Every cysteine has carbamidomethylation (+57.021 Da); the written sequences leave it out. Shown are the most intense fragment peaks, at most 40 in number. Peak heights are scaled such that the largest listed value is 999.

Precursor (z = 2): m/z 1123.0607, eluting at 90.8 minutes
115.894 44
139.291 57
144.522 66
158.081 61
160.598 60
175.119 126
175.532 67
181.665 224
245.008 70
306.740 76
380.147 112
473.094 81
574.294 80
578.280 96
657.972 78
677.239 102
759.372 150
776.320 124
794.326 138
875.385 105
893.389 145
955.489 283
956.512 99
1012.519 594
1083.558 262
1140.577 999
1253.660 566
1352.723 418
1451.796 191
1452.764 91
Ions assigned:
- y12, 1140.58
- y10, 1012.52
- y13, 1253.66
- y14, 1352.72
- y9, 955.49
- y11, 1083.56
- y15, 1451.80
- y7, 759.37
- b8, 893.39
- b7, 794.33
- y1, 175.12
- TYD internal, 380.15
- b8-H2O, 875.39
- b6-H2O, 677.24
- y5, 574.29
Candidate peptides:
* EGETYDVVVLGAGPVGQNVADR [fairly high, 90%]
Mods: none; Calculated mass: 2244.1022 Da; Matched intensity: 77%; Backbone bonds with an ion: 10 of 21; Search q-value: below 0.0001; Protein match: Probable oxidoreductase (lpdB, I6Y4U4); Position in protein: 18-39; Residues the ladder does not order: E1-V7, P14-V15, G16-Q17, N18-D21

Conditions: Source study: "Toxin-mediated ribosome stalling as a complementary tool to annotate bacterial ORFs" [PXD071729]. The sample was taken from Mycobacterium tuberculosis H37Rv. Digested with trypsin. The instrument was Orbitrap Eclipse.